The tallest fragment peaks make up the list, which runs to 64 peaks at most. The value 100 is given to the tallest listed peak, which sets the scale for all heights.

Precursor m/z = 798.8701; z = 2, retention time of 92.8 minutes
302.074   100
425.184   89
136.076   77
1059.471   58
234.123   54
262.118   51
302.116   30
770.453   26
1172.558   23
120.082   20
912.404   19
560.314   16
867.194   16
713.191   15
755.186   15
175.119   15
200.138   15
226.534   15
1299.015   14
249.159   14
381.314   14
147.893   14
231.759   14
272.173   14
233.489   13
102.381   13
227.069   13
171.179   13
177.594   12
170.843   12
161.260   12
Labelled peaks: imm F 120.082; imm Y 136.076; a2 234.123; b2 262.118; b3 425.184; y8 912.404; y9 1059.471; y10 1172.558
Peptide: NFYLFTDNSSNFK
Certainty: probable, 90%
Modified residues: none
Molecular formula: C74H101N17O23
Calculated mass: 1595.7256 Da
Error: +0.0 ppm
Intensity explained: 47%
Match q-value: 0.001
Protein match: GNAT family N-acetyltransferase (BSQ49_09150, A0A3S6QQN3)
Protein's organism: Liquorilactobacillus hordei
Observed mass: 1595.726 Da
Residues the ladder does not order: N1-F2, T6-K13

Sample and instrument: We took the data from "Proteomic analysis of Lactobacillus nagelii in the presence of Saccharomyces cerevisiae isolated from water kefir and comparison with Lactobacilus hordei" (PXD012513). Experimental condition: organism: Liquorilactobacillus hordei; strain: TMW 1.1822; material: whole culture cells; treatment: none (single culture); time: 10 hour; medium: water kefir medium. Cleaved with trypsin. Instrument = Q Exactive HF; fragmentation = HCD.